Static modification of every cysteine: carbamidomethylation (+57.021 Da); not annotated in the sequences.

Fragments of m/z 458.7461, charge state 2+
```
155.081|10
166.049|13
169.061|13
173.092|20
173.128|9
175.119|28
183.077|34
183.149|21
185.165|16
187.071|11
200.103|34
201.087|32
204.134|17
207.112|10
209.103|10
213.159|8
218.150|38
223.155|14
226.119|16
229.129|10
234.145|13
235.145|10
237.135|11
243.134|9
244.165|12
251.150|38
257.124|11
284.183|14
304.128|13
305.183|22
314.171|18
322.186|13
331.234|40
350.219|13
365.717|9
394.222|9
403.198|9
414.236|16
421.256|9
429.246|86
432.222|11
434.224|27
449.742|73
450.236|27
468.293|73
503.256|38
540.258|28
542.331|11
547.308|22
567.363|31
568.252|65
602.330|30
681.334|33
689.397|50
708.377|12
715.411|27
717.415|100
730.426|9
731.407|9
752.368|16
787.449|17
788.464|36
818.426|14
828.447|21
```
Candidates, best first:
1) EGYVHLAK (0.99)
Formula: C42H65N11O12
Mass error: -4.1 ppm
Bond coverage: 6 of 7
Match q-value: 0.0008
Protein's organism: Aquifex aeolicus
Order not shown by the fragments: A7-K8
Fragment annotation:
```
155.081|10 ?
166.049|13 ?
169.061|13 b2-H2O
173.092|20 ?
173.128|9 ?
175.119|28 ?
183.077|34 ?
183.149|21 ?
185.165|16 ?
187.071|11 b2
200.103|34 ?
201.087|32 ?
204.134|17 ?
207.112|10 ?
209.103|10 ?
213.159|8 ?
218.150|38 y2
223.155|14 ?
226.119|16 ?
229.129|10 ?
234.145|13 ?
235.145|10 ?
237.135|11 ?
243.134|9 ?
244.165|12 ?
251.150|38 ?
257.124|11 ?
284.183|14 y5^2
304.128|13 ?
305.183|22 ?
314.171|18 ?
322.186|13 int. HLA
331.234|40 y3
350.219|13 int. VHL
365.717|9 y6^2
394.222|9 y7^2
403.198|9 ?
414.236|16 ?
421.256|9 int. VHLA
429.246|86 ?
432.222|11 ?
434.224|27 ?
449.742|73 prec-H2O^2
450.236|27 prec-NH3^2
468.293|73 y4
503.256|38 ?
540.258|28 ?
542.331|11 ?
547.308|22 ?
567.363|31 y5
568.252|65 b5-H2O
602.330|30 ?
681.334|33 b6-H2O
689.397|50 ?
708.377|12 ?
715.411|27 ?
717.415|100 ?
730.426|9 y6
731.407|9 ?
752.368|16 b7-H2O
787.449|17 y7
788.464|36 ?
818.426|14 ?
828.447|21 ?
```

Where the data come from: In terms of species, the sample is from Aquifex aeolicus. Cells lysed, total soluble and membrane proteins solubilised in 5% SDS, trypsin digested on S-Trap micro columns; nano-LC C18 (EASY-spray) on Q Exactive Plus, top-10 data-dependent acquisition, Proteome Discoverer/Sequest search. Conditions of this sample: strain: VF5; material: cells; medium: SME mineral medium with thiosulfate under H2/CO2; time: late exponential phase; extract: total protein extract (5% SDS), S-Trap digestion. Digestion enzyme: trypsin. Precursor fragmentation: HCD.